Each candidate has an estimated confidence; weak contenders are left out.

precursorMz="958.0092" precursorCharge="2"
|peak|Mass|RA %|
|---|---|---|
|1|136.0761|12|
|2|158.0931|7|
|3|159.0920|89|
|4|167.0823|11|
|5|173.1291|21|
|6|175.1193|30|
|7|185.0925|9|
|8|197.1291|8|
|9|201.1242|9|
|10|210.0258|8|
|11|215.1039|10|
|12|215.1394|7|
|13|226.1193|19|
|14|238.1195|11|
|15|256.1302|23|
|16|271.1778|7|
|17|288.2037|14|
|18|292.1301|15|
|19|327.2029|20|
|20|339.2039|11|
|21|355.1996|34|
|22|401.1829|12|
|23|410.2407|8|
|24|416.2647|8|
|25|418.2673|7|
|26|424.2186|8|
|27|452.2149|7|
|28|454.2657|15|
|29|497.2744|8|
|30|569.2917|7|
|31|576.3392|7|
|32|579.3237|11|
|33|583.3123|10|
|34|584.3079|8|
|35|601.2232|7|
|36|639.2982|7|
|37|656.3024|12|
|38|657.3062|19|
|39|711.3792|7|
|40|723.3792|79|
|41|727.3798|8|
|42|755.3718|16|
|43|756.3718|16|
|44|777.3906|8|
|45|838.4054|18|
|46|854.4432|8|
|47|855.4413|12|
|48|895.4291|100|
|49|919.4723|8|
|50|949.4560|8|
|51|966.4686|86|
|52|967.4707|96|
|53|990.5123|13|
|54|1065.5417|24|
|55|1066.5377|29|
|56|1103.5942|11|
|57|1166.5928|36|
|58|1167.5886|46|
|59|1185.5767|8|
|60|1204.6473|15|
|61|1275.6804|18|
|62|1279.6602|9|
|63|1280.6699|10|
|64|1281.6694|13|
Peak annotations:
- 418.2673: y4
- 576.3392: y6 +SA
- 919.4723: y9 +DEV
- 990.5123: y10 +A
- 1103.5942: y11 +L
- 1204.6473: y12 +T
- 1275.6804: y13 +A
- 215.1039: b2 +VD
- 711.3792: b7
- 201.1242: y2-NH3
Plausible peptides:
1. VDSPQLATLADEVSASLAK (0.90)
Monoisotopic mass: 1913.9946 Da
Intensity explained: 8%
Bonds covered: 8 of 18
Measured neutral mass: 1914.004 Da

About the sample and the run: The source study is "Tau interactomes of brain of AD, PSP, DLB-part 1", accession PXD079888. Material from Homo sapiens was analysed. Recorded for this sample: material: postmortem brain; clinical group: dementia with Lewy bodies; treatment: pull-down with T18 anti-misfolded tau antibody. The sample was digested using trypsin. Fragmentation by HCD; spectra measured on Q Exactive.